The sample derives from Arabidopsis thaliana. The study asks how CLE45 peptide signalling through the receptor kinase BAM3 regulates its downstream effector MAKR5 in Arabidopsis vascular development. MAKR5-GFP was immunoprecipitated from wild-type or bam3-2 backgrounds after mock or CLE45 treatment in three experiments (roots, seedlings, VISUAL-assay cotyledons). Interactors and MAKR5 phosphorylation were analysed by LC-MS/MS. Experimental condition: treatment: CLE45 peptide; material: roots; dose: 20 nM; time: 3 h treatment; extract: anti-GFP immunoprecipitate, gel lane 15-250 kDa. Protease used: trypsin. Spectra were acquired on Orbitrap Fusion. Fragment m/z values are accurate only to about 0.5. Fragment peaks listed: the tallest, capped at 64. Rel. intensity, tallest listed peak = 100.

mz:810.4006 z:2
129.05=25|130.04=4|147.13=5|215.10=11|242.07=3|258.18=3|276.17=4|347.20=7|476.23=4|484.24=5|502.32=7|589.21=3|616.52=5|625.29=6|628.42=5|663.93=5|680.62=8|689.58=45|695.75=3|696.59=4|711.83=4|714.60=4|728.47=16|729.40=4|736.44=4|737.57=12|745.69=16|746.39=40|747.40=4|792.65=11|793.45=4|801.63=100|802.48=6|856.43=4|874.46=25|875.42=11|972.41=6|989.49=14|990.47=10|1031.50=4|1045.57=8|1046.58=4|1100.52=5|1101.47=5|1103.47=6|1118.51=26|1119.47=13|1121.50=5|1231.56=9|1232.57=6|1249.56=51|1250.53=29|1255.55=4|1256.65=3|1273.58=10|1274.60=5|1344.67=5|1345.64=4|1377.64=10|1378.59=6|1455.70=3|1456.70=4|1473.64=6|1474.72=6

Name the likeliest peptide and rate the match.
{"ELKMEDERIEAEK": 0.99}

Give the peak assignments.
y1-H2O+ (129.05); y1+ (147.13); a2+ (215.10); y2-H2O+ (258.18); y2+ (276.17); y3+ (347.20); y4+ (476.23); b4-H2O+ (484.24); b4+ (502.32); y5+ (589.21); y10++ (625.29); y11++ (689.58); b12++ or y12-NH3++ (737.57); y12++ (745.69); b6+ (746.39); b6+ 13C (747.40); p-H2O++ (801.63); y7-H2O+ (856.43); y7+ (874.46); b7+ (875.42); y8-NH3+ (972.41); y8+ (989.49); y8+ 13C (990.47); b8+ (1031.50); y9-H2O+ (1100.52); y9+ (1118.51); y9+ 13C (1119.47); y10-H2O+ (1231.56); y10+ (1249.56); y10+ 13C (1250.53); b10-H2O+ (1255.55); b10+ (1273.58); b10+ 13C (1274.60); b11+ (1344.67); b11+ 13C (1345.64); y11+ (1377.64); y11+ 13C (1378.59); b12-H2O+ (1455.70); b12-NH3+ (1456.70)

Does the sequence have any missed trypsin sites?
2 missed, following K3 and R8.